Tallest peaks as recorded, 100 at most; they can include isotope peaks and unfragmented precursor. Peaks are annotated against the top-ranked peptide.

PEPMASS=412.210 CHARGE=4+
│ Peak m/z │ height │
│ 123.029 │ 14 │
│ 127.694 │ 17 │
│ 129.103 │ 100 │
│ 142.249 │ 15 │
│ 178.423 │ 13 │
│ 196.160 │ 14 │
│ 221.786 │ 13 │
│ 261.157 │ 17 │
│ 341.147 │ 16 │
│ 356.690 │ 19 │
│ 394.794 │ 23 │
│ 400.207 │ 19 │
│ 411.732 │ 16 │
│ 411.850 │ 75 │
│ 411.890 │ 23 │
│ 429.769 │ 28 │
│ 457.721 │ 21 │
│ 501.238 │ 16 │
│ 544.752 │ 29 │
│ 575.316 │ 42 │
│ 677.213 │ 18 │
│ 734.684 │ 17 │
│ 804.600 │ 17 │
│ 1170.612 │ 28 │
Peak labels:
| m/z | ion |
|---|---|
| 129.103 | y1-H2O |
| 261.157 | y2 |
| 356.690 | y6²⁺ |
| 400.207 | y7²⁺ |
| 457.721 | y8²⁺ |
| 501.238 | y9²⁺ |
| 544.752 | y10²⁺ |
| 575.316 | y5 |
Sequence: IKQTSSSDSHSLNNK [very strong]
Formula: C66H112N22O27
Theoretical neutral mass: 1644.8067 Da
Matched intensity: 43%
Backbone bonds with an ion: 7 of 14
Protein: RecQ-mediated genome instability protein 1 (RMI1, Q9H9A7)
Protein positions: 427-441
Species: Homo sapiens
Measured neutral mass: 1644.811 Da
Order not fixed by the main ion series: I1-S5, S11-N13, N14-K15

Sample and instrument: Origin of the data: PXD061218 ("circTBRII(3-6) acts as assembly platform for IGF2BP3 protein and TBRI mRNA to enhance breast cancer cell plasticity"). Sample species: Homo sapiens. Experimental condition: strain: MDA-MB-231; material: cell lysate; extract: RNA pull-down with biotinylated antisense probe, on-bead tryptic digest. Protease used: trypsin. Recorded with HCD fragmentation (instrument: Orbitrap Exploris 480).